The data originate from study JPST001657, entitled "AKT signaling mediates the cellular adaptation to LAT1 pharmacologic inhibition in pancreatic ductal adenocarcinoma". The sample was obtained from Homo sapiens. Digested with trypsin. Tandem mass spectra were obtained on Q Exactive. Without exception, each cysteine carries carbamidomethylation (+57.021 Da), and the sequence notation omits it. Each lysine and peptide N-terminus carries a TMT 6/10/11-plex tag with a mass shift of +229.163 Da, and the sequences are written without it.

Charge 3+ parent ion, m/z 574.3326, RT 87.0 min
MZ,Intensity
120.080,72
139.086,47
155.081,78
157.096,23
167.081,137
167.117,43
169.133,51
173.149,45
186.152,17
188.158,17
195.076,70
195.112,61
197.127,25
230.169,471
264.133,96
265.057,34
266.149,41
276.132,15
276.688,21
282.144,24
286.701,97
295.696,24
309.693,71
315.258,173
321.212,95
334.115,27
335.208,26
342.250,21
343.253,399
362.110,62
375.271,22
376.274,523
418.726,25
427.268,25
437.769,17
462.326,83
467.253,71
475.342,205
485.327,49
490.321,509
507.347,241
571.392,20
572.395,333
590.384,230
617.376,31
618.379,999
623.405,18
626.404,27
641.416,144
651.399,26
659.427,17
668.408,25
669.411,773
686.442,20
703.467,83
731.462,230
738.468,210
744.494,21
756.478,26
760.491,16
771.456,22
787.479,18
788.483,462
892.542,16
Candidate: LFQLGPPS(+79.97)PVK (confident, 99%)
Mods: phosphorylation on S8 | Theoretical neutral mass: 1719.9730 Da | Residues the ladder does not order: P7-S8
Labelled peaks: 120.080 (imm. F), 155.081 (GP internal), 167.117 (PP-CO internal), 169.133 (PV-CO internal), 195.112 (PP internal), 197.127 (PV internal), 230.169 (whole tag), 265.057 (PS(+79.97) internal), 276.132 (FQ internal), 286.701 (y3²⁺), 315.258 (a1), 321.212 (y4-H3PO4²⁺), 343.253 (b1), 362.110 (PPS(+79.97) internal), 376.274 (y1), 418.726 (y5²⁺), 462.326 (a2), 467.253 (y6²⁺), 475.342 (y2), 490.321 (b2), 572.395 (y3), 590.384 (a3), 618.379 (b3), 641.416 (y4-H3PO4), 703.467 (a4), 731.462 (b4), 738.468 (y5-H3PO4), 760.491 (a5), 771.456 (b5-NH3), 788.483 (b5), 892.542 (y7-H3PO4)